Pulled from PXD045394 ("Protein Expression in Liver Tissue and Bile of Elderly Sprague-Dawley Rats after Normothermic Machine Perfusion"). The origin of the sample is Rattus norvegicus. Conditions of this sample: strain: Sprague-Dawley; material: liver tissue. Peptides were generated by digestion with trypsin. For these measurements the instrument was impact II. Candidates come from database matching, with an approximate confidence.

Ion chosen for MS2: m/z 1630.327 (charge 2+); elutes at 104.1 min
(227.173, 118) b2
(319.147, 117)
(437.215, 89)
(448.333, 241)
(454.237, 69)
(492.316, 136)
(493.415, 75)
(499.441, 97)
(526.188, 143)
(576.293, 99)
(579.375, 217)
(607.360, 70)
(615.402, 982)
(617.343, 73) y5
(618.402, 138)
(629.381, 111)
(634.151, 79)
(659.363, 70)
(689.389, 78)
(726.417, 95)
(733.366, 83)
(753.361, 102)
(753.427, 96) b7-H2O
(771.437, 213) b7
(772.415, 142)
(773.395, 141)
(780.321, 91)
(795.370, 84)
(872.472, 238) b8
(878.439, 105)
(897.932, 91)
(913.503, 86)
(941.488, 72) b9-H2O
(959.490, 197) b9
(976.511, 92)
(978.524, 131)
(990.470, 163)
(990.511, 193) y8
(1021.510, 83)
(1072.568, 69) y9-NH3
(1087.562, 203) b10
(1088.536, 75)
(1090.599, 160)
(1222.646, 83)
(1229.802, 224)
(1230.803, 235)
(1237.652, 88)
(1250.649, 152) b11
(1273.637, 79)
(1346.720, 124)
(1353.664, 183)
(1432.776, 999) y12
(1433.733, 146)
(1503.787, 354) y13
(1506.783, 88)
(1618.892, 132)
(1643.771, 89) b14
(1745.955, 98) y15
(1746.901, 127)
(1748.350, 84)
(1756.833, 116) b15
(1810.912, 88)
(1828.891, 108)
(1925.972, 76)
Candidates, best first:
1) IITESLNTSQYTYEIAPVFVLMEEEVLK, probability 90%
Mods: none
Elemental formula: C149H235N31O48S
Monoisotopic mass: 3258.6621 Da
Bond coverage: 12 of 27
From protein: Cysteine sulfinic acid decarboxylase (Csad, Q64611)
Position in protein: 106-133
Protein's organism: Rattus norvegicus